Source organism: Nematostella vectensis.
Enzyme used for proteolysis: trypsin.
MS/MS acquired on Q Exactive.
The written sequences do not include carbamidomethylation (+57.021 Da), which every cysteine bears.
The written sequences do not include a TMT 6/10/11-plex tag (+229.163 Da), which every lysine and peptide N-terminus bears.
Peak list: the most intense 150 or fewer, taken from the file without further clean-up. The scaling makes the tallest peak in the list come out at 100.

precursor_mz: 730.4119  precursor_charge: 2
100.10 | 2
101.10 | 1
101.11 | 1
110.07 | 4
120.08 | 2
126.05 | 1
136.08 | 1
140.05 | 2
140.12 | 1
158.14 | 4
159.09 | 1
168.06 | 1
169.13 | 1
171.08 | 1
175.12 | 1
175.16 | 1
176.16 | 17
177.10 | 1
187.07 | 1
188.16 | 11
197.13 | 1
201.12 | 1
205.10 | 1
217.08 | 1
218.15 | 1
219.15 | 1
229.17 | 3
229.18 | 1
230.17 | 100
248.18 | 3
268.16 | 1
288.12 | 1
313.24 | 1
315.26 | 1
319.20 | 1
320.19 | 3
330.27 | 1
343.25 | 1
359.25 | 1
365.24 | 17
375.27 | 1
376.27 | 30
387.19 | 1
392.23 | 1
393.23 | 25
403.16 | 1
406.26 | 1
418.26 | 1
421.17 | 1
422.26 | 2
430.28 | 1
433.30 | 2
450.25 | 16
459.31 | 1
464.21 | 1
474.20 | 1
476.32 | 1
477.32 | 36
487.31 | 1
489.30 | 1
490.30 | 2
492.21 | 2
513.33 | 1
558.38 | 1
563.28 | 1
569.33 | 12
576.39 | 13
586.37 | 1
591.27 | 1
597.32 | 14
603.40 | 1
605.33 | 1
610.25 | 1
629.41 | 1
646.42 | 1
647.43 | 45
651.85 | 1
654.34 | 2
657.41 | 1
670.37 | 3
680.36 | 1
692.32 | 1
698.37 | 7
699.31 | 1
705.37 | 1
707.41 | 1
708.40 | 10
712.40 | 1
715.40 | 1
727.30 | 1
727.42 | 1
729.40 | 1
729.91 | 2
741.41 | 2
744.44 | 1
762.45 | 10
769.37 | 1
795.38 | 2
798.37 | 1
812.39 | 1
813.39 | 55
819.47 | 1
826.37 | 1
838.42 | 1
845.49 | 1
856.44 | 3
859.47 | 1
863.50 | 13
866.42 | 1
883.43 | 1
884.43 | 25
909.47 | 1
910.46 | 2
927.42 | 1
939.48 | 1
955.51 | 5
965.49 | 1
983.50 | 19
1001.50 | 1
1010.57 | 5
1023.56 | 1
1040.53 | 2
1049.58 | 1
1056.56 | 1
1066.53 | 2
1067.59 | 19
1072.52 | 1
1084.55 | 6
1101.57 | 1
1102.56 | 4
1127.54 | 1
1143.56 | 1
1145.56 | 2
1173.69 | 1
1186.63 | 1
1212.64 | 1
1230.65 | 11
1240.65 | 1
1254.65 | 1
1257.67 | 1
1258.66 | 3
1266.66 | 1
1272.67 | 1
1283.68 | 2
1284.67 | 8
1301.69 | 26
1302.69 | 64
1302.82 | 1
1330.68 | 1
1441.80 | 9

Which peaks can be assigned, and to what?
376.27 → y1 +K
477.32 → y2 +T
576.39 → y3 +V
647.43 → y4 +A
762.45 → y5 +D
863.50 → y6 +T
1010.57 → y7 +F
1067.59 → y8 +G
393.23 → b1 +Y
450.25 → b2 +G
597.32 → b3 +F
698.37 → b4 +T
813.39 → b5 +D
884.43 → b6 +A
983.50 → b7 +V
1084.55 → b8 +T
359.25 → y1-NH3
459.31 → y2-H2O
558.38 → y3-H2O
629.41 → y4-H2O
744.44 → y5-H2O
845.49 → y6-H2O
1049.58 → y8-H2O
680.36 → b4-H2O
795.38 → b5-H2O
866.42 → b6-H2O
965.49 → b7-H2O
1066.53 → b8-H2O
365.24 → a1
422.26 → a2
569.33 → a3
670.37 → a4
856.44 → a6
955.51 → a7
1056.56 → a8
177.10 → int(GF-CO)
187.07 → int(DA)
201.12 → int(VT)
205.10 → int(GF)
217.08 → int(TD)
288.12 → int(TDA)
387.19 → int(TDAV)
421.17 → int(GFTD)
120.08 → imm. F
136.08 → imm. Y
230.17 → intact tag

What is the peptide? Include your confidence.
YGFTDAVTK - 99%